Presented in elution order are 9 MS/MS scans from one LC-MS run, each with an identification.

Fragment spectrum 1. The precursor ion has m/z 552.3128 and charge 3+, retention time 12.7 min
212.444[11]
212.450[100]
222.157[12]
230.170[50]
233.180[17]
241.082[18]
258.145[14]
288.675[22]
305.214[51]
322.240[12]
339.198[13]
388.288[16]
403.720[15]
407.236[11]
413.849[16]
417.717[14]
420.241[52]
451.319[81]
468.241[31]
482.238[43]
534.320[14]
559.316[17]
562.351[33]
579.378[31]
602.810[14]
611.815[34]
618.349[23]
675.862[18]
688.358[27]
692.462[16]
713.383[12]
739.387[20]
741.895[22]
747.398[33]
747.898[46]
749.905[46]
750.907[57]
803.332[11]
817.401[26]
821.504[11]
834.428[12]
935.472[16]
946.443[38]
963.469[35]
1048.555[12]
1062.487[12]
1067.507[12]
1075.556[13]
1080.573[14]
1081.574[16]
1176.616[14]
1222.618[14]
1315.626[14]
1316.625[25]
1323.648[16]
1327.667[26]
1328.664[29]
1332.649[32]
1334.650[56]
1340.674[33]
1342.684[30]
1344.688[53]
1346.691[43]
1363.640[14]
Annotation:
288.675: b2^2
305.214: intact tag
417.717: b4^2
420.241: b1
451.319: y1
482.238: b5^2
559.316: b2-NH3
562.351: y2-NH3
579.378: y2
602.810: b7^2
618.349: y7^2
688.358: b3-NH3
692.462: y3
817.401: b4-NH3
821.504: y4
834.428: b4
935.472: a5
946.443: b5-NH3
963.469: b5
Suggested sequence: (+304.21)-DREEEIQK(+304.21) [very high, 99%]

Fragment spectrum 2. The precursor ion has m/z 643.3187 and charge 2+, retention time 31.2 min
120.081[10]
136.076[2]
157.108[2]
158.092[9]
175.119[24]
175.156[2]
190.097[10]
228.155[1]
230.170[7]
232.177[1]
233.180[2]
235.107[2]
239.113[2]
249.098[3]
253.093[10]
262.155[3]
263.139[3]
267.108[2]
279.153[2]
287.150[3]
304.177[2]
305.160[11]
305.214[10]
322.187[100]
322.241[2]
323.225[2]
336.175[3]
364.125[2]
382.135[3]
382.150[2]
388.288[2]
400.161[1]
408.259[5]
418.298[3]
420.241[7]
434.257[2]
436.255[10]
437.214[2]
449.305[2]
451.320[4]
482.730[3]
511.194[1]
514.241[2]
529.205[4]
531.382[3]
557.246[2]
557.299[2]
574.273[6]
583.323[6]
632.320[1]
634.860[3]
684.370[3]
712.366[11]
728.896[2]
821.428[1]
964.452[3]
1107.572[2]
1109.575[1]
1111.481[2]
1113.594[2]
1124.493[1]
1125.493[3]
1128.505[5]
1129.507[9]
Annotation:
120.081: imm F
157.108: y1-H2O
158.092: y1-NH3
175.119: y1
239.113: int. EH-CO
249.098: int. EH-H2O
253.093: int. HD
267.108: int. EH
304.177: y2-H2O
305.160: y2-NH3
305.214: intact tag
322.187: y2
364.125: int. EHD-H2O
382.135: int. EHD
400.161: int. HDF
408.259: a1
436.255: b1
437.214: y3
482.730: b5^2
529.205: int. FEHD
557.246: y4-NH3
574.273: y4
583.323: b2
684.370: a3
712.366: b3
964.452: b5
Suggested sequence: (+304.21)-MFEHDFR [very high, 99%]

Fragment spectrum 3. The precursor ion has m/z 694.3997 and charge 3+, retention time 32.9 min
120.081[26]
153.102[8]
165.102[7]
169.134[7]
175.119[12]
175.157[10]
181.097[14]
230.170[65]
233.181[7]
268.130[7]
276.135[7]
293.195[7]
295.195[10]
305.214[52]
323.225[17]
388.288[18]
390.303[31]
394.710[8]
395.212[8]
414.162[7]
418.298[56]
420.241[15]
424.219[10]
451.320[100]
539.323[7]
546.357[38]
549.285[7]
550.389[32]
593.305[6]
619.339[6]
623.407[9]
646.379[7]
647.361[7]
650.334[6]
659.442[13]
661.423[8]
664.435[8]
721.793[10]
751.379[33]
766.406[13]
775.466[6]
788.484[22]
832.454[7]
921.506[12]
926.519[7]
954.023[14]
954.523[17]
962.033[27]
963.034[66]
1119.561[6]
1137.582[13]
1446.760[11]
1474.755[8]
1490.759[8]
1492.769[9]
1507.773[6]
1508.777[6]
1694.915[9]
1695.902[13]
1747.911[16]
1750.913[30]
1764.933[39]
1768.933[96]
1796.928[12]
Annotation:
305.214: intact tag
390.303: a1
418.298: b1
451.320: y1
539.323: y6^2
546.357: b2
550.389: y2
647.361: y8^2
659.442: b3
664.435: y3
766.406: b10^2
775.466: y4-NH3
788.484: b4
832.454: y11^2
Suggested sequence: (+304.21)-LQLESEREQNVK(+304.21) [very high, 99%]

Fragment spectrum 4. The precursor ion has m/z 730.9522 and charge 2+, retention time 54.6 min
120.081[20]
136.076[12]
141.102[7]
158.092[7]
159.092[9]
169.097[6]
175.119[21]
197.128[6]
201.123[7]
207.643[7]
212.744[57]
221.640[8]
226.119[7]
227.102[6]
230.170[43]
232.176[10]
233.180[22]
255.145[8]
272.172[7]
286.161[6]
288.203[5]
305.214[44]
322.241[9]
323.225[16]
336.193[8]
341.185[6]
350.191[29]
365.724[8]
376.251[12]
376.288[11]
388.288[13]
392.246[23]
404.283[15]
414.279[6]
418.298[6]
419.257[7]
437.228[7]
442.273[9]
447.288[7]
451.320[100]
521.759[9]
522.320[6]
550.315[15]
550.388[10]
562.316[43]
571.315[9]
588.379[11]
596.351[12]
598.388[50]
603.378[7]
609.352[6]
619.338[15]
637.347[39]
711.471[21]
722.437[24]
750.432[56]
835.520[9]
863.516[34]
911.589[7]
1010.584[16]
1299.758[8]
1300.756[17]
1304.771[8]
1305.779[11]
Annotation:
120.081: imm F
201.123: int. SL
305.214: intact tag
392.246: b1
447.288: y5-H2O^2
451.320: y1
522.320: a3
550.315: b3
598.388: y2
609.352: a4
619.338: b4-H2O
637.347: b4
711.471: y3
722.437: parent-NH3^2
750.432: b5
835.520: a6
863.516: b6
911.589: y5
1010.584: b7
Suggested sequence: (+304.21)-SGTSLIFK(+304.21) [very high, 99%]

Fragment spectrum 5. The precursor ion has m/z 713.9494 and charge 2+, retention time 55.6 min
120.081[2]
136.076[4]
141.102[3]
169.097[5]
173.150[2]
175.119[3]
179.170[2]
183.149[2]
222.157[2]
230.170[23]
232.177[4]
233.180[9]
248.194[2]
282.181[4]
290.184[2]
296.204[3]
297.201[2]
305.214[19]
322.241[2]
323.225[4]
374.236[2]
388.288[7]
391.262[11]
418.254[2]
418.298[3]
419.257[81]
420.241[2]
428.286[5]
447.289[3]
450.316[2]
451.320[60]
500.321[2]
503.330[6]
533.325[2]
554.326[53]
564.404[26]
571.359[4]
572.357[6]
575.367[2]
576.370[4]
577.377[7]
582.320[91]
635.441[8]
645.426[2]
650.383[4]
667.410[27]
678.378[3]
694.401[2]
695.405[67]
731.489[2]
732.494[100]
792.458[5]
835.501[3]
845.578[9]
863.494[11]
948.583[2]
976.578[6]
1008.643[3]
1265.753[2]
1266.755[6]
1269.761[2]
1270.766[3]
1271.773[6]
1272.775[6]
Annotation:
136.076: imm Y
141.102: int. PA-CO
169.097: int. PA
282.181: int. LPA
305.214: intact tag
391.262: a1
419.257: b1
451.320: y1
554.326: a2
564.404: y2
582.320: b2
635.441: y3
667.410: a3
678.378: b3-NH3
695.405: b3
732.494: y4
792.458: b4
835.501: a5
845.578: y5
863.494: b5
948.583: a6
976.578: b6
1008.643: y6
Suggested sequence: (+304.21)-NYLPALK(+304.21) [high, 95%]

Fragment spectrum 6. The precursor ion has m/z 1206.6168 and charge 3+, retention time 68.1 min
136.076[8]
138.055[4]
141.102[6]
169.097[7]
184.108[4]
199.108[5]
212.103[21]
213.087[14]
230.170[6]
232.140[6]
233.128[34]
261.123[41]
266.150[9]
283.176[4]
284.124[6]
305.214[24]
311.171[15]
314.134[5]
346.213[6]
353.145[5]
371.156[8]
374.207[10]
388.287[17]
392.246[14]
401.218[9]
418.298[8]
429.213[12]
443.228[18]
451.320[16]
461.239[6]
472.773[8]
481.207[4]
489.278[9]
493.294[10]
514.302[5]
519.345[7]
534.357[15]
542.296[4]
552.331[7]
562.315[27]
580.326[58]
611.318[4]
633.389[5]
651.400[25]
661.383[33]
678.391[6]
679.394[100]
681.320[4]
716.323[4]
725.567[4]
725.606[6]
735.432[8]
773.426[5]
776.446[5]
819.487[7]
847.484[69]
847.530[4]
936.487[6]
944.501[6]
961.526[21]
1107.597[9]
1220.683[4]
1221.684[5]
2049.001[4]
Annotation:
136.076: imm Y
141.102: int. PA-CO
169.097: int. PA
184.108: int. PN-CO
199.108: int. TP
212.103: int. PN
213.087: int. PD
233.128: int. PY-CO
261.123: int. PY
266.150: int. PAP
284.124: int. PDA
305.214: intact tag
311.171: int. PNV
314.134: int. TPD
371.156: int. PDAS
374.207: int. PYI
392.246: b1
429.213: int. PAPY
451.320: y1
461.239: int. PYIS
493.294: b2
534.357: y2-CH4SO
542.296: int. PAPYI
552.331: a3
562.315: b3-H2O
580.326: b3
651.400: a4
661.383: b4-H2O
679.394: b4
716.323: int. PNVFEE
735.432: y4-CH4SO
776.446: b5
819.487: a6
847.484: b6
961.526: y6-CH4SO
1107.597: b8
1220.683: b9
1221.684: b9 iso1
Suggested sequence: (+304.21)-STSVPAPYISVTPDASPNVFEEPESNM(+15.99)K(+304.21) [high, 90%]

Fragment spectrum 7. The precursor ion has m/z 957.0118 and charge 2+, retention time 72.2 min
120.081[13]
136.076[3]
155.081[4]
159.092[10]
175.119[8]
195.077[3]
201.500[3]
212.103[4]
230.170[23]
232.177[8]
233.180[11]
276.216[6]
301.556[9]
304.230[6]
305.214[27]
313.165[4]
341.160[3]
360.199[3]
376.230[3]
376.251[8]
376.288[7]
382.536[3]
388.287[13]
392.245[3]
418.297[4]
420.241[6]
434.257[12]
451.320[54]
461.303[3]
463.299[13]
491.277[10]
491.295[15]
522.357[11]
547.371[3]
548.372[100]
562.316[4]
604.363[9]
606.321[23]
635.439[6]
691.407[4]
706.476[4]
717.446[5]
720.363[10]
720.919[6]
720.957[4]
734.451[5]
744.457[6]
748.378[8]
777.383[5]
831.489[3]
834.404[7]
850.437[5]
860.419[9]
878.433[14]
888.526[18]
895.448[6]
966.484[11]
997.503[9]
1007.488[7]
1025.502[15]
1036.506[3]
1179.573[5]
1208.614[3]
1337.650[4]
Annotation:
120.081: imm F
155.081: int. PG
159.092: imm W
305.214: intact tag
341.160: int. PGW
451.320: y1
463.299: a1
491.295: b1
548.372: y2
606.321: b2
720.363: b3
734.451: y3
777.383: b4
850.437: a5
860.419: b5-H2O
878.433: b5
888.526: y5
997.503: a6
1007.488: b6-H2O
1025.502: b6
1179.573: b8
Suggested sequence: (+304.21)-WDNGTFPGWPK(+304.21) [very high, 99%]

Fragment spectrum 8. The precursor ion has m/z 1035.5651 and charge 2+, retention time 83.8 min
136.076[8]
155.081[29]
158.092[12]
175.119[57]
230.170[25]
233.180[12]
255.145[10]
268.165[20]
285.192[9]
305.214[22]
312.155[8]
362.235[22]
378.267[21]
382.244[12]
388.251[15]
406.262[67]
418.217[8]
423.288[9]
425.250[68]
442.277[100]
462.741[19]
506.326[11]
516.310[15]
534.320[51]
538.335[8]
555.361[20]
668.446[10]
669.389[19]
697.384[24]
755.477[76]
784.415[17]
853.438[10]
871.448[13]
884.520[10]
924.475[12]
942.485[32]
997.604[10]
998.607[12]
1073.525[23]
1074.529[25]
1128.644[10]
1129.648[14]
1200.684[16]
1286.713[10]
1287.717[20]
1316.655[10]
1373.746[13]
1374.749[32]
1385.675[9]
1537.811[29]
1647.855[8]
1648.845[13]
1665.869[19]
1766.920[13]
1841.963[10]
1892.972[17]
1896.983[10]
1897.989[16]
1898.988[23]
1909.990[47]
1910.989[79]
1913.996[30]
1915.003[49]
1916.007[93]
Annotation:
136.076: imm Y
155.081: int. PG
158.092: y1-NH3
175.119: y1
268.165: int. LPG
305.214: intact tag
378.267: a1
406.262: b1
425.250: y4-NH3
442.277: y4
506.326: a2
516.310: b2-H2O
534.320: b2
538.335: y5-NH3
555.361: y5
668.446: y6
669.389: a3
697.384: b3
755.477: y7
784.415: b4
853.438: b5-H2O
871.448: b5
884.520: y8
924.475: b6-H2O
942.485: b6
997.604: y9
998.607: y9 iso1
1073.525: b7
1074.529: b7 iso1
1128.644: y10
1286.713: y12
1373.746: y13
1647.855: y15-NH3
1648.845: y15-NH3 iso1
Suggested sequence: (+304.21)-TQYSSAMLESLLPGIR [very high, 99%]

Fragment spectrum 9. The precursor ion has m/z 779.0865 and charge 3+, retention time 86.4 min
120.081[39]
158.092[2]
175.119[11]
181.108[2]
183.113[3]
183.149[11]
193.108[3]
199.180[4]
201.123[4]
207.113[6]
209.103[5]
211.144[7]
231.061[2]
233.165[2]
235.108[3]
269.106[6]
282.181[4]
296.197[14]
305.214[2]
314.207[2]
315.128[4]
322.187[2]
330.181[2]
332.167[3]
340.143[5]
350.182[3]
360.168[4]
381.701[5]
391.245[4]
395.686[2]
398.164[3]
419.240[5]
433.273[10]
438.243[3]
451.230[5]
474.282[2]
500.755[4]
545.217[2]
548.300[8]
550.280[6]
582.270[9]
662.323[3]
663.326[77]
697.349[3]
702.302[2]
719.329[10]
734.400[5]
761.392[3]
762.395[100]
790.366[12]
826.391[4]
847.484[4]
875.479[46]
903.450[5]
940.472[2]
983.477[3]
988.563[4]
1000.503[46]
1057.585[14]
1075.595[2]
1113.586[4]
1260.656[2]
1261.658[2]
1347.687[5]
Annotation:
120.081: imm F
158.092: y1-NH3
175.119: y1
181.108: int. AH-CO
183.113: int. IS-H2O
183.149: int. LP-CO
201.123: int. IS
207.113: int. SF-CO
209.103: int. AH
211.144: int. LP
231.061: int. DD
235.108: int. SF
269.106: int. HM
282.181: int. PLA
296.197: int. LIS-H2O
305.214: intact tag
314.207: int. LIS
322.187: int. LAH
340.143: int. AHM
360.168: y5^2
395.686: y6^2
419.240: int. PLAH
433.273: b1
451.230: y3
500.755: y8^2
545.217: int. HMFE
548.300: b2
550.280: int. PLAHM
582.270: y4
663.326: b3
697.349: int. PLAHMF
702.302: y5-NH3
719.329: y5
734.400: a4
762.395: b4
790.366: y6
847.484: a5
875.479: b5
903.450: y7
983.477: y8-NH3
988.563: b6
1000.503: y8
1057.585: b7-H2O
1075.595: b7
1113.586: y9
1260.656: y10
1261.658: y10 iso1
1347.687: y11
Suggested sequence: (+304.21)-QDDVLISFLPLAHMFER [very high, 99%]

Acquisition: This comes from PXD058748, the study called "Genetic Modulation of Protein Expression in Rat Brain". Sampled organism(s): Rattus norvegicus. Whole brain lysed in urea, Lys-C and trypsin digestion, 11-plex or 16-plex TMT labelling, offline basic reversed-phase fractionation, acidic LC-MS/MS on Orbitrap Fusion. Conditions of this sample: material: whole brain. Digestion of the proteins employed trypsin. Instrument: Orbitrap Fusion (fragmentation by HCD).